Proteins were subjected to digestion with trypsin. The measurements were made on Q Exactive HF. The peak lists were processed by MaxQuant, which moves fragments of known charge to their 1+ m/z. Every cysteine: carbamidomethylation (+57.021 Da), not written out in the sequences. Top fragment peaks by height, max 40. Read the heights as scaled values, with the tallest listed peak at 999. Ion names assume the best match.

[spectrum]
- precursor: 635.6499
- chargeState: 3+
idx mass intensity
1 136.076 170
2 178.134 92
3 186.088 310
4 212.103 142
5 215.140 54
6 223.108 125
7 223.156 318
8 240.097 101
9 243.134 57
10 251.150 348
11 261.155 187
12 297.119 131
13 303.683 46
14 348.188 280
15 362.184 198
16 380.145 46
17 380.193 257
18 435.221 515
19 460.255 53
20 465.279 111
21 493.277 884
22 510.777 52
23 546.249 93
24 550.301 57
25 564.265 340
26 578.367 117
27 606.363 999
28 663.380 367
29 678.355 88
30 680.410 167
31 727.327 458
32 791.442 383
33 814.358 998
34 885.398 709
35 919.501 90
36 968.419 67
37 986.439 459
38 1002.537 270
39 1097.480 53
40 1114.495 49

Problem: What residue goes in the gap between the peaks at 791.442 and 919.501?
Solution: Delta = 128.059; match: glutamine (Q) (residue mass 128.059).

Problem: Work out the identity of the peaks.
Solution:
- 136.076: immonium Y
- 186.088: int. GQ
- 215.140: int. IE-CO
- 223.156: a_2
- 243.134: int. IE
- 251.150: b_2
- 261.155: y_3
- 303.683: b_5++
- 348.188: y_4
- 362.184: b_3-H2O
- 380.145: int. SYE
- 380.193: b_3
- 435.221: y_5
- 460.255: b_8++
- 465.279: a_4
- 493.277: b_4
- 510.777: b_9++
- 546.249: y_6-H2O
- 564.265: y_6
- 578.367: a_5
- 606.363: b_5
- 663.380: b_6
- 727.327: y_7
- 791.442: b_7
- 814.358: y_8
- 885.398: y_9
- 919.501: b_8
- 986.439: y_10
- 1002.537: b_9-H2O
- 1097.480: y_11-NH3
- 1114.495: y_11

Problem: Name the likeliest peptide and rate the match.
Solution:
1) HIELLGQQTASYESSGGK, confident

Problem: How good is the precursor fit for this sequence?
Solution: That is an error of +0.2 ppm, since the calculated m/z is 635.6498.

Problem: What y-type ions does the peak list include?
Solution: y3, y4, y5, y6, y7, y8, y9, y10 and y11.